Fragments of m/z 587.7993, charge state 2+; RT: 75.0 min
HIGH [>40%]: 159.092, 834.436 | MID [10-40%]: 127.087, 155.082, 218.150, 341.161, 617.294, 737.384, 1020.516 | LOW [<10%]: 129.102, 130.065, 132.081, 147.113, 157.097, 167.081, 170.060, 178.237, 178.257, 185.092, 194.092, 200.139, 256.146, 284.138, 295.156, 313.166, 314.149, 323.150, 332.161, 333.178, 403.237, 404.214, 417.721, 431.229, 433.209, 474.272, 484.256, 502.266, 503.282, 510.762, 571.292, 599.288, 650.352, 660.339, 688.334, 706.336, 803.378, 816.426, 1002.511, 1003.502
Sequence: GPWPSFVADAK, 99%
Chemical formula: C56H79N13O15 | Calculated monoisotopic mass: 1173.5819 Da | Share of listed intensity explained: 92% | Backbone bonds with an ion: 9 of 10 | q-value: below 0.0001 | Neutral mass: 1173.584 Da
Annotation: 127.087 (a2), 129.102 (y1-H2O), 147.113 (y1), 155.082 (b2), 157.097 (internal-PS-CO), 159.092 (Imm-W), 167.081 (internal-PS-H2O), 185.092 (internal-PS), 200.139 (y2-H2O), 218.150 (y2), 256.146 (internal-PW-CO), 284.138 (internal-PW), 313.166 (a3), 314.149 (internal-PSF-H2O), 323.150 (b3-H2O), 332.161 (internal-PSF), 333.178 (y3), 341.161 (b3), 404.214 (y4), 417.721 (y8++), 431.229 (internal-PSFV), 433.209 (internal-FVAD), 502.266 (internal-PSFVA), 503.282 (y5), 510.762 (y9++), 617.294 (internal-PSFVAD), 650.352 (y6), 737.384 (y7), 816.426 (y8-H2O), 834.436 (y8), 1002.511 (y9-H2O), 1020.516 (y9)

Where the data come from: Sample source (organism): Moorella thermoacetica ATCC 39073. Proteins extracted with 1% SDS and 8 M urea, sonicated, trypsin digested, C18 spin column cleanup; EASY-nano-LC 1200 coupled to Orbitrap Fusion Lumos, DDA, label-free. Digest: trypsin. Instrument: Orbitrap Fusion Lumos (fragmentation by HCD).